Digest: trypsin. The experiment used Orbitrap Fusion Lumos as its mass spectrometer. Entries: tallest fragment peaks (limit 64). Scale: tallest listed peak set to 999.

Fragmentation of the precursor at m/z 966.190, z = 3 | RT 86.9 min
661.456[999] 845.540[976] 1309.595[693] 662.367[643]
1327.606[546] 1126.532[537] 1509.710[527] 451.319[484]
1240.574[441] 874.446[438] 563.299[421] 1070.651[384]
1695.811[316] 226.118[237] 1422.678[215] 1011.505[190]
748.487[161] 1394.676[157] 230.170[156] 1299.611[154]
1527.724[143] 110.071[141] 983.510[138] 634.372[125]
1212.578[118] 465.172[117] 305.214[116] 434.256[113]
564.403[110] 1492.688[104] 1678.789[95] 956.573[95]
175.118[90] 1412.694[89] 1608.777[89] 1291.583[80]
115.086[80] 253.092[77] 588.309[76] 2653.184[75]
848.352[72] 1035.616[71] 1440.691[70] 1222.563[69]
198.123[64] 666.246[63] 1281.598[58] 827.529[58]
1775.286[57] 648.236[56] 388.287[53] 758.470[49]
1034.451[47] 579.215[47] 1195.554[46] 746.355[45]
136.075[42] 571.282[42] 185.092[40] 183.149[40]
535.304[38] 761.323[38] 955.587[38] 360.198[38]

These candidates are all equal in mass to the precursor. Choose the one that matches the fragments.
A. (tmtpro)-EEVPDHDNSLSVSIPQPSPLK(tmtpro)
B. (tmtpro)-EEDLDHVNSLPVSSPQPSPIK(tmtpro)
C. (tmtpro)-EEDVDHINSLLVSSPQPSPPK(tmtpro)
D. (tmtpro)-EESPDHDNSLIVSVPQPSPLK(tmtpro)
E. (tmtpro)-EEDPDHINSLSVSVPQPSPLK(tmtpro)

Selected: A, (tmtpro)-EEVPDHDNSLSVSIPQPSPLK(tmtpro). Count of matched b and y ions: 16 for A, 8 for B, 3 for C, 8 for D and 8 for E.

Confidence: 99%
Ions assigned:
110.07: H immonium
185.09: internal PS
198.12: internal PQ-28
226.12: internal PQ
253.09: internal DH
305.21: whole tag
434.26: b1
451.32: y1
465.17: internal PDHD
535.30: a2
563.30: b2
564.40: y2
579.22: internal PDHDN
634.37: a3
661.46: y3
662.37: b3
666.25: internal PDHDNS
748.49: y4
827.53: y5-18
845.54: y5
874.45: b5
955.59: y6-18
956.57: y6-17
983.51: a6
1011.51: b6
1070.65: y7
1126.53: b7
1212.58: a8
1222.56: b8-18
1240.57: b8
1299.61: a9
1309.60: b9-18
1327.61: b9
1412.69: a10
1422.68: b10-18
1440.69: b10
1509.71: b11-18
1527.72: b11
1608.78: b12-18
1695.81: b13-18